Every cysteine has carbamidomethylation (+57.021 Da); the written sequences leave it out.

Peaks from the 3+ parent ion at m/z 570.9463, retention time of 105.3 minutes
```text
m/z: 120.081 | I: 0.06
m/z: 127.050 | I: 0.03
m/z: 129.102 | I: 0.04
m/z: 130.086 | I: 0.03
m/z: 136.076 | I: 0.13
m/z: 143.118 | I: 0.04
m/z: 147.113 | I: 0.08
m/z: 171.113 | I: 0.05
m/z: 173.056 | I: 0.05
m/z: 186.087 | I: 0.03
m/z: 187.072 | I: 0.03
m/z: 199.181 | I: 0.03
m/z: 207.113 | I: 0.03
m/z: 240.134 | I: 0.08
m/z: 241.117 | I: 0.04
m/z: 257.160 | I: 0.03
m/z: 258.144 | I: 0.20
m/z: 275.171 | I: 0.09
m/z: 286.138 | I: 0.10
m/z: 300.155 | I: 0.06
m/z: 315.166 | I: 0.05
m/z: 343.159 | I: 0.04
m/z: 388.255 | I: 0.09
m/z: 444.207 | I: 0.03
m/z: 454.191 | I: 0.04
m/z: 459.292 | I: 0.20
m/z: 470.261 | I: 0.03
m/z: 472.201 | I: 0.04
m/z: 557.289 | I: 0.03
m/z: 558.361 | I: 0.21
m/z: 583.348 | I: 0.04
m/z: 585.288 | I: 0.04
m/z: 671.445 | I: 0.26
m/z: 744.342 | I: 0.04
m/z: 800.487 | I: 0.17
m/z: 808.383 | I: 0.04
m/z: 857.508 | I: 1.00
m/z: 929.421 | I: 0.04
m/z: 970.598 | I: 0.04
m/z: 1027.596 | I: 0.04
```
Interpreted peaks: y1 (147.113) | y7 (808.383) | b2 (171.113) | y1-18 (129.102) | y1-17 (130.086) | a2 (143.118) | immonium F (120.081) | immonium Y (136.076)
Rank 1: LGADAAGLAYDAFEQAK
Probability correct: 55%
Other candidates: LGADAAGLAYDAFEAQK 5%; another sequence or form 40%

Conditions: Digestion of the proteins employed trypsin. Mass spectrometer: Orbitrap Exploris 480. Fragmentation method: HCD.